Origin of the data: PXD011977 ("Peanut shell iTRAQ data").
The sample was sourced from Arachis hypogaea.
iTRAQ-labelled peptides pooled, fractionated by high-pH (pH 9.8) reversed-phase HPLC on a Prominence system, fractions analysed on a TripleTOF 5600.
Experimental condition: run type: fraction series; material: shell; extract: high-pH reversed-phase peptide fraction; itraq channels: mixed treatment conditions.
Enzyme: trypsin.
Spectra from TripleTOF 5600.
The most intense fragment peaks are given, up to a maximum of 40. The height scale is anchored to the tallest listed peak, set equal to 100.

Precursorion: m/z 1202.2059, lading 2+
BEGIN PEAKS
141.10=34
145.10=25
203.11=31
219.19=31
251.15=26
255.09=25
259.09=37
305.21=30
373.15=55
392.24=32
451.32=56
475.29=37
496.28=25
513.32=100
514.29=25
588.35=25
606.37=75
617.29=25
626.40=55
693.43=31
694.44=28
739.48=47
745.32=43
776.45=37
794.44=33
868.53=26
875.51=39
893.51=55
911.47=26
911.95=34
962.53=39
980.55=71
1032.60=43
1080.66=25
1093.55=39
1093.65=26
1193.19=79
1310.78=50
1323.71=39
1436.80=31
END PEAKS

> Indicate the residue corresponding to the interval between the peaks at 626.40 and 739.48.
For a gap of 113.08, the match is leucine or isoleucine (L/I), with residue mass 113.08.

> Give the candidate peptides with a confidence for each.
1. [+304.2054]-STLSTVSLTELVELLPQLR (99%)

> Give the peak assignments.
y4 = 513.32, y5 = 626.40, y6 = 739.48, y7 = 868.53, y9 = 1080.66, y11 = 1310.78, b1 = 392.24, b3 = 606.37, b5 = 794.44, b6 = 893.51, b7 = 980.55, b8 = 1093.65, b10 = 1323.71, b11 = 1436.80, y4-NH3 = 496.28, b2-H2O = 475.29, b3-H2O = 588.35, b5-H2O = 776.45, b6-H2O = 875.51, b7-H2O = 962.53, parent-H2O²⁺ = 1193.19

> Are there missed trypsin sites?
No, none.

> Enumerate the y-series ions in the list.
y4, y5, y6, y7, y9 and y11.